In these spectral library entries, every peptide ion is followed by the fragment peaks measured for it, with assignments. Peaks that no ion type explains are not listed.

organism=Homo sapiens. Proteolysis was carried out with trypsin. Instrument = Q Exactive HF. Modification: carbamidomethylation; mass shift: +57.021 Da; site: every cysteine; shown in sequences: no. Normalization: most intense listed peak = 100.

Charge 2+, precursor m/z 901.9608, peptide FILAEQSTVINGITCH
156.077, 41 <y1>
233.166, 77 <a2>
261.158, 100 <b2>
298.097, 11 <y2-H2O>
314.170, 14 <int. LAE>
316.108, 27 <y2>
374.242, 33 <b3>
417.157, 43 <y3>
587.262, 25 <y5>
701.304, 34 <y6>
814.376, 36 <y7>
828.424, 10 <y15++>
913.462, 16 <y8>
1014.514, 11 <y9>
1101.534, 19 <y10>
1212.591, 10 <y11-NH3>
1429.692, 10 <y13>
ID confidence: almost certain, 99%